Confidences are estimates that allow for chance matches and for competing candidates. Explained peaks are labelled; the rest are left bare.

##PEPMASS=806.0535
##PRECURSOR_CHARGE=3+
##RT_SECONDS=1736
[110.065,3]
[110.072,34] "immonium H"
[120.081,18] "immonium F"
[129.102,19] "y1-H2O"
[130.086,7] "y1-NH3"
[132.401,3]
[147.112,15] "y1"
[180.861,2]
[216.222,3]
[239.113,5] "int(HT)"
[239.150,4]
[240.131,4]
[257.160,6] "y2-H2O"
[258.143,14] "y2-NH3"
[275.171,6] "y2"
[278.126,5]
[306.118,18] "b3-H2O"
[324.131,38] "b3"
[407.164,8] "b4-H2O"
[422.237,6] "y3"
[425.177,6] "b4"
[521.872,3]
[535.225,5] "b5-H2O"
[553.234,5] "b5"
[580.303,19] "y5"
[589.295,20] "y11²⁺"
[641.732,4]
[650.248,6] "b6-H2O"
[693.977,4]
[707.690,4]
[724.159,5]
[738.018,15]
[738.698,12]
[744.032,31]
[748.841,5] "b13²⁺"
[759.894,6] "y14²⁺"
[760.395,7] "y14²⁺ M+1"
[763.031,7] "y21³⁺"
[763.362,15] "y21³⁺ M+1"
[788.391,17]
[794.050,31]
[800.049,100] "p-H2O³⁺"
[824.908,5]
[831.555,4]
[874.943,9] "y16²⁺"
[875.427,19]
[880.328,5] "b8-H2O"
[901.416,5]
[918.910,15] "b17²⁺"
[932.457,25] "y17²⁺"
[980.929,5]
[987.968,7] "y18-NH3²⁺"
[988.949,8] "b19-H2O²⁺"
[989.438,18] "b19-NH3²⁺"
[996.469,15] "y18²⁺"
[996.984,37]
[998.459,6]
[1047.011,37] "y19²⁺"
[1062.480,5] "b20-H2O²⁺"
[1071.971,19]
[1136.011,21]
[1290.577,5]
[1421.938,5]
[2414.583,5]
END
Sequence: EGHTQDTELVETRPAGDGTFQK (confident, 99%)
Modifications: none
Molecular formula: C101H158N30O39
Calculated mass: 2415.1302 Da
Bonds covered: 12 of 21
From protein: HLA class I histocompatibility antigen, alpha chain E (HLA-E, P13747)
Protein positions: 243-264
Precursor neutral mass: 2415.139 Da

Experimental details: The sample analysed here came from Homo sapiens. Method used for fragmentation: HCD.